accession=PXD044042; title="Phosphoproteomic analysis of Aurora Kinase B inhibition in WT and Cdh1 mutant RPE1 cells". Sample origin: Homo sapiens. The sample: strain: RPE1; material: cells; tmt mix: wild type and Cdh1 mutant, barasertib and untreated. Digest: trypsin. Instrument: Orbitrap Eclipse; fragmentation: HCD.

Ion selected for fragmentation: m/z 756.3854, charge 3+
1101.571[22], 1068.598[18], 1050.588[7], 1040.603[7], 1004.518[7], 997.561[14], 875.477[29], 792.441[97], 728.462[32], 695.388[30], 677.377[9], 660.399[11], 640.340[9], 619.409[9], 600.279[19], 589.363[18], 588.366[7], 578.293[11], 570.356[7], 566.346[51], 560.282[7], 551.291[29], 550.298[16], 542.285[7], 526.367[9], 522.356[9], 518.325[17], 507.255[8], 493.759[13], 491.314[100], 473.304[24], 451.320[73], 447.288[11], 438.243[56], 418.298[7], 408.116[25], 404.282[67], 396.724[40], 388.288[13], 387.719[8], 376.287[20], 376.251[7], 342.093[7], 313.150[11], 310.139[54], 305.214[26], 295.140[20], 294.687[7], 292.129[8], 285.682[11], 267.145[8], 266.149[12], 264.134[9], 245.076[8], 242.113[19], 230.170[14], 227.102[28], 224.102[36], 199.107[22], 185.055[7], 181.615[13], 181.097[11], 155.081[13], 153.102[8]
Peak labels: 451.32 is y1+, 566.35 is y2+, 695.39 is y3+, 792.44 is y4+, 396.72 is y4++, 600.28 is y7++, 404.28 is b1+, 491.31 is b2+, 588.37 is b3+, 997.56 is b8+, 1068.60 is b9+, 677.38 is y3-H2O+, 387.72 is y4-H2O++, 875.48 is y5-H3PO4+, 438.24 is y5-H3PO4++, 1004.52 is y6-H3PO4+, 1101.57 is y7-H3PO4+, 551.29 is y7-H3PO4++, 473.30 is b2-H2O+, 570.36 is b3-H2O+, 1050.59 is b9-H2O+, 376.29 is a1+, 1040.60 is a9+, 155.08 is int. PG, 199.11 is int. PE-CO, 224.10 is int. PGS-H2O, 227.10 is int. PE, 242.11 is int. PGS, 245.08 is int. ED, 266.15 is int. PPA, 313.15 is int. APGS, 408.12 is int. PET[Phospho], 507.26 is int. PPAPGS, 305.21 is intact tag
Candidate peptides: {"[TMTpro]-VSPPAPGSAPET[Phospho]PEDK[TMTpro]": "99%"}
Modifications: a TMTpro tag on the N-terminus, phosphorylation on T12 and a TMTpro tag on K16 | Monoisotopic mass: 2266.1379 Da | Mass error: -1.6 ppm | Explained intensity: 71% | Organism: Homo sapiens | Observed mass: 2266.134 Da | Stretches of unproven order: P4-S8, P10-T12